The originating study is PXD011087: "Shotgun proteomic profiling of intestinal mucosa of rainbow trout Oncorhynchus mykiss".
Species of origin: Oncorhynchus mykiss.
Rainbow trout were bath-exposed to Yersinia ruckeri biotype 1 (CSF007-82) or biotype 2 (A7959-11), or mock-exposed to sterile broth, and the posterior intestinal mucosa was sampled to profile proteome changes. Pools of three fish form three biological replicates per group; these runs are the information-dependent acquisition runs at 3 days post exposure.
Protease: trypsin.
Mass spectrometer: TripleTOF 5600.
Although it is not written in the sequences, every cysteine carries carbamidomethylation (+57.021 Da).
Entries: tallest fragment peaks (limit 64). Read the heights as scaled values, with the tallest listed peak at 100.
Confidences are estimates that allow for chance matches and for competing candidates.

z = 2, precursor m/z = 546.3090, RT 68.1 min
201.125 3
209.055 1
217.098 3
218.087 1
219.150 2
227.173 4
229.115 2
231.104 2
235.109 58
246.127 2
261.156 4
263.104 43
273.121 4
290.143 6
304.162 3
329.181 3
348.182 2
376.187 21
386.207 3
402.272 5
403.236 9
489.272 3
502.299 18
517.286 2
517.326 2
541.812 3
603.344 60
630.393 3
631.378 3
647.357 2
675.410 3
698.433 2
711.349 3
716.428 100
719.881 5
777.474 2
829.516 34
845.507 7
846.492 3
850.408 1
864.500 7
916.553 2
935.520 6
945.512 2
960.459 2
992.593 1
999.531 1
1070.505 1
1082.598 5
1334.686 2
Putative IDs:
  DFIITVIDR (confidence 99%)
Modified residues: none
Monoisotopic mass: 1090.6023 Da
Explained intensity: 78%
Bond coverage: 6 of 8
Observed mass: 1090.603 Da
Explained peaks: y6 (716.428); y5 (603.344); a2 (235.109); b2 (263.104); y7 (829.516); b3 (376.187); y4 (502.299); y3 (403.236); y2 (290.143); y2-NH3 (273.121); internal TV (201.125); y3-NH3 (386.207); b4 (489.272); y6-H2O (698.433)